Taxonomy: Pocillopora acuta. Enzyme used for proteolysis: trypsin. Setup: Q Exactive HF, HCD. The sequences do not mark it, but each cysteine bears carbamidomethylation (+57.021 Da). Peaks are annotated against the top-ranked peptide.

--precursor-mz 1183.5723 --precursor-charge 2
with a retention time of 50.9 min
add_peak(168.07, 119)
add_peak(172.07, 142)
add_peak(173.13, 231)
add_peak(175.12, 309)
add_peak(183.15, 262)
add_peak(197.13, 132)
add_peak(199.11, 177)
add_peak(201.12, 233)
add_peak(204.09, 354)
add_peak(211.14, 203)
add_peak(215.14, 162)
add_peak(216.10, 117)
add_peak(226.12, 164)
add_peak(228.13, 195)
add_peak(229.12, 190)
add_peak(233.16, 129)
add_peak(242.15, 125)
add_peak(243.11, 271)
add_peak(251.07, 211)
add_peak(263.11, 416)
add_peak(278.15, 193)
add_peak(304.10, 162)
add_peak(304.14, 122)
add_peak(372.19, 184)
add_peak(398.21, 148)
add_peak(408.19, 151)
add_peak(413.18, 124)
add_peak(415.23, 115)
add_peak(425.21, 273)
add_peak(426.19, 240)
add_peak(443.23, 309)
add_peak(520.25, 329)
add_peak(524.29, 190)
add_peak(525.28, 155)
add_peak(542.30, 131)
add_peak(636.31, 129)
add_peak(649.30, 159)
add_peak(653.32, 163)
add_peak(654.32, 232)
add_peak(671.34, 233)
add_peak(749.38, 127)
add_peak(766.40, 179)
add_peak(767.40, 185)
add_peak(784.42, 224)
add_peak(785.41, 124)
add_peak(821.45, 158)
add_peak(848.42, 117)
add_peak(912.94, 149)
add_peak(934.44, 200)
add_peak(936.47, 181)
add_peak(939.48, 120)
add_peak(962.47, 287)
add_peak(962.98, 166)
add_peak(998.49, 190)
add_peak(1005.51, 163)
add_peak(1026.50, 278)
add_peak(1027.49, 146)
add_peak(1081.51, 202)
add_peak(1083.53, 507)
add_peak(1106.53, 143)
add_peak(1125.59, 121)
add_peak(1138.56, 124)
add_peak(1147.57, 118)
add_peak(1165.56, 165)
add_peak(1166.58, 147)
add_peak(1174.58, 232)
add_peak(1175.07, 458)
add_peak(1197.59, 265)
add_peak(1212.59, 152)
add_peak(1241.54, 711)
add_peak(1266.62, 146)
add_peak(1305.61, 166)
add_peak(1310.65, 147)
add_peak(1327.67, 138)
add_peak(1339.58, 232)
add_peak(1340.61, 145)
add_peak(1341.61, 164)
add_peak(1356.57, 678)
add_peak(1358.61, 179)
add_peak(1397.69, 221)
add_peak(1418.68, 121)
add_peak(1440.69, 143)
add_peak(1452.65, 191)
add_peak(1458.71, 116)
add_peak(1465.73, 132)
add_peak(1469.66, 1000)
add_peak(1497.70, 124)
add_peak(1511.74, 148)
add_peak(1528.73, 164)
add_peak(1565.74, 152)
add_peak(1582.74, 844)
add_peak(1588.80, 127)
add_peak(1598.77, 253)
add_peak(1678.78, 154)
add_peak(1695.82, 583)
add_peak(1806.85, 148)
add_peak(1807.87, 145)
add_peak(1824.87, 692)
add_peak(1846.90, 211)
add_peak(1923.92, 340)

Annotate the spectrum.
- 278.15: y(2)+ +MK
- 1356.57: y(11)+
- 1469.66: y(12)+ +L
- 1582.74: y(13)+ +L
- 1695.82: y(14)+ +L
- 848.42: y(14)++
- 1824.87: y(15)+ +E
- 912.94: y(15)++
- 1923.92: y(16)+ +V
- 962.47: y(16)++
- 1026.50: y(18)++ +GA
- 1083.53: y(19)++ +N
- 201.12: b(2)+ +SL
- 372.19: b(4)+ +NG
- 443.23: b(5)+ +A
- 542.30: b(6)+ +V
- 671.34: b(7)+ +E
- 784.42: b(8)+ +L
- 1678.78: y(14)-NH3+
- 1806.85: y(15)-H2O+
- 425.21: b(5)-H2O+
- 426.19: b(5)-NH3+
- 524.29: b(6)-H2O+
- 653.32: b(7)-H2O+
- 654.32: b(7)-NH3+
- 766.40: b(8)-H2O+
- 767.40: b(8)-NH3+
- 173.13: a(2)+
- 415.23: a(5)+
- 1174.58: prec-H2O++
- 1175.07: prec-NH3++
- 172.07: NG internal
- 228.13: LN internal
- 229.12: VE internal
- 243.11: NGA internal

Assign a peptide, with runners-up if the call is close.
SLNGAVELLLGCFREEDGQMK
Posterior probability: 99%

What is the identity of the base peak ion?
The ion y(12)+ accounts for m/z 1469.66: the last 12 residues (LGCFREEDGQMK), charge 1+.

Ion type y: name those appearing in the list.
y2, y11, y12, y13, y14, y15, y16, y18 and y19.